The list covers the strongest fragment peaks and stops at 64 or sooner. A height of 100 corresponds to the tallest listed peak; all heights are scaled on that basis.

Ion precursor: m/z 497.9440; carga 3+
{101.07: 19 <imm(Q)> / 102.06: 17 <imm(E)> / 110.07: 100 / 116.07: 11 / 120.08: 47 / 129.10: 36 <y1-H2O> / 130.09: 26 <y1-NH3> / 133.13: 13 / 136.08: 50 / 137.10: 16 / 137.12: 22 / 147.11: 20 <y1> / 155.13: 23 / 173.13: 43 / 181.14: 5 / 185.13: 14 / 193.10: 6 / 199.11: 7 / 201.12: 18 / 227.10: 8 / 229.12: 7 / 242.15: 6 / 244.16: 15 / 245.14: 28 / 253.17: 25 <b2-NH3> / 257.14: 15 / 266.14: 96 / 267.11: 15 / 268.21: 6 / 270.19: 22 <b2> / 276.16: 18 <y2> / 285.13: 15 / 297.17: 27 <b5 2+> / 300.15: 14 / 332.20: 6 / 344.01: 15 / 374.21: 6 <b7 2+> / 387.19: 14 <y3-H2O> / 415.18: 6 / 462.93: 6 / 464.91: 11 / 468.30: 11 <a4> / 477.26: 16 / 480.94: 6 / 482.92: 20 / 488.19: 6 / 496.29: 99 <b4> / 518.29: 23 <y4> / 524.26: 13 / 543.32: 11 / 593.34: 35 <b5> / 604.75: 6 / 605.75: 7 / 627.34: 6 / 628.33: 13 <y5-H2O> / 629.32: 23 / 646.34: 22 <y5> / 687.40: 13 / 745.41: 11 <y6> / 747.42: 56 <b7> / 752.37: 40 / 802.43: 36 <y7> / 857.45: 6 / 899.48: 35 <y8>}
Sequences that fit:
* LRPEPPGVQLEEK [99%]
Mods: none | Monoisotopic mass: 1490.8093 Da | Precursor error: +0.6 ppm | Intensity explained: 41% | Precursor neutral mass: 1490.810 Da

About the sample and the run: Sampled organism(s): Homo sapiens. The sample: material: cultured cells; method: SILAC triplex (light, medium, heavy), Q Exactive HCD DDA; mixed cell types: embryonic stem cells, embryonic stem cell-derived MSC, bone marrow-derived MSC; extract: cytosolic protein fraction; fraction: 3. Protease used: trypsin. Dissociation method: HCD.